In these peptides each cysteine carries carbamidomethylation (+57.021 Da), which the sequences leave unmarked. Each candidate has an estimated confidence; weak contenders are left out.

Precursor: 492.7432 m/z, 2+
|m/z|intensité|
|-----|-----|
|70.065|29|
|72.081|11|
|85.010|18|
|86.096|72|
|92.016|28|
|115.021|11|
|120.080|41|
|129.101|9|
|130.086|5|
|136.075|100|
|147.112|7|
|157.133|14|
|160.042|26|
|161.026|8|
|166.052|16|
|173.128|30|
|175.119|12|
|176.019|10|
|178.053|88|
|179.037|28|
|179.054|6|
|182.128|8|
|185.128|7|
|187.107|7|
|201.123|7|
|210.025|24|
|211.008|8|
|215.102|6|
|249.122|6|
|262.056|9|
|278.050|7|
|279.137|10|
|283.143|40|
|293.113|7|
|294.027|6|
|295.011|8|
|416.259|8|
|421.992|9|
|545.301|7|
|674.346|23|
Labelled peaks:
- 175.119: y1
- 416.259: y3
- 545.301: y4
- 674.346: y5
- 283.143: a2
- 86.096: Imm-L/I
- 120.080: Imm-F
- 136.075: Imm-Y
Putative peptide: YFEEIQR (more likely than not, 70%)
Precursor neutral mass: 983.472 Da

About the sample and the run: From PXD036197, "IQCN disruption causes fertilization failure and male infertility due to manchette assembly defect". Biological source: Mus musculus. Sample conditions: strain: C57BL/6J; material: testis; time: 8 weeks of age; extract: calmodulin immunoprecipitation eluate. Digestion of the proteins employed trypsin. The instrument was Q Exactive HF. These are deconvoluted peaks, so an ion of higher charge, the precursor included, can appear at its 1+ m/z.